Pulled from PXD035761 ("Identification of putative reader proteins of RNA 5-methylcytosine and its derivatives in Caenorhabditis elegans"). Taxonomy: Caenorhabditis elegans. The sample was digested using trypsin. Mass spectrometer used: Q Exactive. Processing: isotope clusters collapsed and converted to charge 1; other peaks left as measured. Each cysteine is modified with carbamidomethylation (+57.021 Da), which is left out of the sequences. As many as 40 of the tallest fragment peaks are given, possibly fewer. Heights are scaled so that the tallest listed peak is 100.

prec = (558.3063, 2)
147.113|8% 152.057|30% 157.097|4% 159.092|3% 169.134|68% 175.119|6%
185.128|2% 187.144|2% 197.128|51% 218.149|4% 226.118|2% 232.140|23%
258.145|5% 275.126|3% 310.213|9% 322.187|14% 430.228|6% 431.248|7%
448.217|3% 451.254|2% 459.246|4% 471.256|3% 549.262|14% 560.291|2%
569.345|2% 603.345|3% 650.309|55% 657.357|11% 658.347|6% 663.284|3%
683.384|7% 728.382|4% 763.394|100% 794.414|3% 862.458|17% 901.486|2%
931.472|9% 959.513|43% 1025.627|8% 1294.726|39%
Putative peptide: GVPVLTTTDGR - firm
Modified residues: none; Calculated mass: 1114.5982 Da; Precursor mass error: -0.2 ppm; Intensity explained: 68%; Bonds covered: 8 of 10; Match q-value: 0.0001; Protein: Small ribosomal subunit protein eS4 (rps-4, Q9N3X2); Residues: 134-144; Species: Caenorhabditis elegans; Neutral mass: 1114.598 Da
Explained peaks:
* 157.10 = b2
* 169.13 = int(VP-CO)
* 175.12 = y1
* 197.13 = int(VP)
* 232.14 = y2
* 310.21 = int(PVL)
* 448.22 = y4
* 471.26 = y9-H2O^2+
* 549.26 = y5
* 650.31 = y6
* 763.39 = y7
* 862.46 = y8
* 959.51 = y9